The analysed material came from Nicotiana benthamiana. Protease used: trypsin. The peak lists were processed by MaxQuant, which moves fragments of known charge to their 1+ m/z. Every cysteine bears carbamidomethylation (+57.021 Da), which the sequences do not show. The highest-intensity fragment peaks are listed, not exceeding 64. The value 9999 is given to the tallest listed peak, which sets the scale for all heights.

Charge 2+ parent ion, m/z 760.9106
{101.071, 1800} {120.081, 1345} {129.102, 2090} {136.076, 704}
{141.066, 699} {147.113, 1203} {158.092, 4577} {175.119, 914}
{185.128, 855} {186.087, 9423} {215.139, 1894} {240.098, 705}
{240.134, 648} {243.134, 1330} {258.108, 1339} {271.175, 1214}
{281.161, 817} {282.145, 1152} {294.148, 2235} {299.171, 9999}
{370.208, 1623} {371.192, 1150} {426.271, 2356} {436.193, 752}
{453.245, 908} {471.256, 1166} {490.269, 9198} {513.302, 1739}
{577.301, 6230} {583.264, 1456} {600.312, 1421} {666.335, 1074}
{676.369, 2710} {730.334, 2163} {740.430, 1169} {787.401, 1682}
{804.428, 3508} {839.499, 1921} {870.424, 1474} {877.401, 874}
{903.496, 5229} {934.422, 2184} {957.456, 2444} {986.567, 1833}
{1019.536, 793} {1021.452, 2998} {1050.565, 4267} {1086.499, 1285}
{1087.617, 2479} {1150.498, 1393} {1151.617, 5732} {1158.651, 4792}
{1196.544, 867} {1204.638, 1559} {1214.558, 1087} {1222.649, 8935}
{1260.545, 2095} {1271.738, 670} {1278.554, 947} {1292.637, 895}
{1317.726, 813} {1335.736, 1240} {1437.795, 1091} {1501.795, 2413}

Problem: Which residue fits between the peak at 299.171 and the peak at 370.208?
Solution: Between the peaks lies a gap of 71.037, matching alanine (A), for which the residue mass is 71.037.

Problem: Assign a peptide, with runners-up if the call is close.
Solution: NAIATFVQVSPVM(ox)K
Confidence: 0.99

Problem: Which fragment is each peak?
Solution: {"b(3)": 299.171, "b(2)": 186.087, "y(4)": 490.269, "y(11)": 1222.649, "y(5)": 577.301, "y(10)": 1151.617, "y(8)": 903.496, "y(11)-CH4SO": 1158.651, "a(2)": 158.092, "y(9)": 1050.565, "y(7)": 804.428, "y(6)": 676.369, "y(10)-CH4SO": 1087.617, "y(4)-CH4SO": 426.271, "y(2)": 294.148, "y(1)-H2O": 129.102, "y(8)-CH4SO": 839.499, "y(9)-CH4SO": 986.567, "Q immonium": 101.071, "y(5)-CH4SO": 513.302, "y(7)-NH3": 787.401, "b(4)": 370.208, "y(11)-H2O": 1204.638, "b(6)-H2O": 600.312, "F immonium": 120.081, "y(12)": 1335.736, "a(3)": 271.175, "y(1)": 147.113, "y(7)-CH4SO": 740.430, "b(5)": 471.256, "b(3)-NH3": 282.145, "b(5)-H2O": 453.245, "int AI": 185.128, "b(3)-H2O": 281.161, "y(12)-H2O": 1317.726, "y(12)-CH4SO": 1271.738}